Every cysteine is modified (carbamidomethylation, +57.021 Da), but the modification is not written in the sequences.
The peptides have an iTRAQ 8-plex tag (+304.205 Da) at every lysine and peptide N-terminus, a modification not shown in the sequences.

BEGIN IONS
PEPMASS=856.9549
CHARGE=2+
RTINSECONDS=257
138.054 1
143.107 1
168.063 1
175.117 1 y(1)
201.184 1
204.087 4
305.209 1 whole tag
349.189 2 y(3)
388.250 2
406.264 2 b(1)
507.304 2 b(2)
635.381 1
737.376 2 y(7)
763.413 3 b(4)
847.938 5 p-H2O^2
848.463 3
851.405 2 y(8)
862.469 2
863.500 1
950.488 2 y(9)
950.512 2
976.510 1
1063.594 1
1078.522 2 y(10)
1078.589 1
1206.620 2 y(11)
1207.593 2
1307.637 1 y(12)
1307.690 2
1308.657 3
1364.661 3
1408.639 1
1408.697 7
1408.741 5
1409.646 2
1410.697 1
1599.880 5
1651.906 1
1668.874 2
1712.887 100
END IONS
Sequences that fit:
1) TTQQVNSTTVSSR | 0.90
Mods: only the fixed ones
Molecular formula: C62[13C]7H121N22[15N]O27
Theoretical neutral mass: 1711.9007 Da
Error: -3.2 ppm
Bond coverage: 8 of 12

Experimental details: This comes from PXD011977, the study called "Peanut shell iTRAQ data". The material is from Arachis hypogaea. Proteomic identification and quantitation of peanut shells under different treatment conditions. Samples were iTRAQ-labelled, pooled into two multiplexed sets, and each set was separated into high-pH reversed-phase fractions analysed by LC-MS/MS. Sample details: run type: fraction series; material: shell; extract: high-pH reversed-phase peptide fraction; itraq channels: mixed treatment conditions. Digestion enzyme: trypsin. The measurements were made on TripleTOF 5600.